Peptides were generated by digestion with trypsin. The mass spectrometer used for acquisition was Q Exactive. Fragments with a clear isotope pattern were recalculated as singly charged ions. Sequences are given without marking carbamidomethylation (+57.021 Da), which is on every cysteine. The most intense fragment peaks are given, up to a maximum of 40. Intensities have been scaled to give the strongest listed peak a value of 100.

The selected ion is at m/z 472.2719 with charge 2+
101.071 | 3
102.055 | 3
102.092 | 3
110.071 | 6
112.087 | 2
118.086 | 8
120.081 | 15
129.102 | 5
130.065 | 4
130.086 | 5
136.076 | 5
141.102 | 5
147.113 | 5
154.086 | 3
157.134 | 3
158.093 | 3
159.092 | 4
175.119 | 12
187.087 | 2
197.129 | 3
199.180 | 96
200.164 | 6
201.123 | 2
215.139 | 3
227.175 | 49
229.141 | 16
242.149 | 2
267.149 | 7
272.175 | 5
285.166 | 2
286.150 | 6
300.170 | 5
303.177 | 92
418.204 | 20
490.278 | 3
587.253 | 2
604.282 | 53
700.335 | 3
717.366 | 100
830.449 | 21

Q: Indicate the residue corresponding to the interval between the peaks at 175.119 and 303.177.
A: Difference 128.058, in line with glutamine (Q) (residue mass 128.059).

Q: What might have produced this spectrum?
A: LLLWDQR (prob. 99%)

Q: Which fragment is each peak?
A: y1 (175.119), y2 (303.177), y3 (418.204), y4 (604.282), y5 (717.366), y6 (830.449), b2 (227.175), y1-NH3 (158.093), y2-H2O (285.166), y2-NH3 (286.150), y4-NH3 (587.253), y5-NH3 (700.335), a2 (199.180), int(LW-CO) (272.175), int(LW) (300.170), imm(Q) (101.071), imm(R-NH3) (112.087), imm(W) (159.092)